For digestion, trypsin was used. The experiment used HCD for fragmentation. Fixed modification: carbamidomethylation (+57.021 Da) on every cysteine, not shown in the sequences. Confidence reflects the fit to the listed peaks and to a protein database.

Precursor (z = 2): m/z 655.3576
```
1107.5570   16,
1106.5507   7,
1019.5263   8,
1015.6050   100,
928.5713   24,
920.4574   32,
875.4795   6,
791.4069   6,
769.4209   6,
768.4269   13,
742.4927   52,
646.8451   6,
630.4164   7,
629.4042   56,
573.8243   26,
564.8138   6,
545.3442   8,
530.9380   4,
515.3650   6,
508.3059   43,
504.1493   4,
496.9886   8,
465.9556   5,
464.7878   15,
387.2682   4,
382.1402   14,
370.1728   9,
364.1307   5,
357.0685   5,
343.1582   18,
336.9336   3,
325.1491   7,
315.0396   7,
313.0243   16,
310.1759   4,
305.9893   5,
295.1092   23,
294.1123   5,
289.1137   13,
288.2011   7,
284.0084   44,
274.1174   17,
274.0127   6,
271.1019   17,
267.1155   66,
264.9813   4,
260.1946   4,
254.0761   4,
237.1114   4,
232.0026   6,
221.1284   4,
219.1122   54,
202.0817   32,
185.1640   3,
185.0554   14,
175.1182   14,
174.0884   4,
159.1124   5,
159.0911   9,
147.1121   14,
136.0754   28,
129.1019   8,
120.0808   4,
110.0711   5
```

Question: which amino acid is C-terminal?
That is arginine (R).

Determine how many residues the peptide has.
Number of residues: 10.

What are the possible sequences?
YMSWINKVIR (near certain, 99%)

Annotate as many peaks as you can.
136.08 Imm-Y
159.09 Imm-W
175.12 y1
267.12 a2
274.12 int(SW)
288.20 y2
295.11 b2
364.13 b3-H2O
382.14 b3
387.27 y3
464.79 y7²⁺
508.31 y8²⁺
515.37 y4
564.81 y9-H2O²⁺
573.82 y9²⁺
629.40 y5
646.85 precursor-NH3²⁺
742.49 y6
928.57 y7
1015.61 y8

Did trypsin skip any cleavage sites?
1 skipped, after K7.